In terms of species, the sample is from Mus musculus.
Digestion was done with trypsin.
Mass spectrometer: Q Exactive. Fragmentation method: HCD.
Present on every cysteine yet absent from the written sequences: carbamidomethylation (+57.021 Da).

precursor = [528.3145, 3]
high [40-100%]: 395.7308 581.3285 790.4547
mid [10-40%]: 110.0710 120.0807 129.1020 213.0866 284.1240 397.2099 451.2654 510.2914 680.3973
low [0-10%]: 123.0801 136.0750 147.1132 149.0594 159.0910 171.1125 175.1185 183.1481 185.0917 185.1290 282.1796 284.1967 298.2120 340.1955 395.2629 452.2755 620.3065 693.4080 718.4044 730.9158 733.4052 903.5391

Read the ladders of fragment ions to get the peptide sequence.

Precursor m/z = 528.3145, charge = 3+, neutral mass = 1581.922 Da.

y fragments, read from the C-terminus, starting with one water and one proton (19.018):
y1 175.1185: +156.1007 = R
y3 451.2654: +276.1469 = a gap, perhaps L/I + Y
y 693.4080: +242.1426 = a gap, perhaps E + L/I, or K + N
y 790.4547: +97.0467 = P
y 903.5391: +113.0844 = L/I
The last y ion falls 679.39 short of MH+, which corresponds to a gap, left open

b ions in order from the N-terminus, measured from a proton (1.007):
b2 213.0866: +212.0793 = a gap, perhaps D + P
b3 284.1240: +71.0374 = A
b4 397.2099: +113.0859 = L/I
b5 510.2914: +113.0815 = L/I
b6 581.3285: +71.0371 = A
b7 680.3973: +99.0688 = V

From these steps alone: (212.0793 Da)ALLAVLP(242.1426 Da)(276.1469 Da)R. Mass does not tell L from I, so L stands for either.

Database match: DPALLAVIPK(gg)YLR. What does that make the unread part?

The gap of 212.0793 is DP, calculated 212.080.
The gap of 242.1426 is K(gg), calculated 242.138.
The gap of 276.1469 is YL, calculated 276.147.
The peptide's calculated mass is 1581.924 Da.

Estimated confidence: 99%
Matched peaks:
175.1185 → y1
451.2654 → y3
693.4080 → y4
790.4547 → y5
395.7308 → y5^2+
903.5391 → y6
452.2755 → y6^2+
213.0866 → b2
284.1240 → b3
397.2099 → b4
510.2914 → b5
581.3285 → b6
680.3973 → b7
185.0917 → a2
171.1125 → internal-AV
185.1290 → internal-AL
282.1796 → internal-PAL
284.1967 → internal-LAV
298.2120 → internal-ALL
340.1955 → internal-PK(gg)
395.2629 → internal-PALL
136.0750 → Imm-Y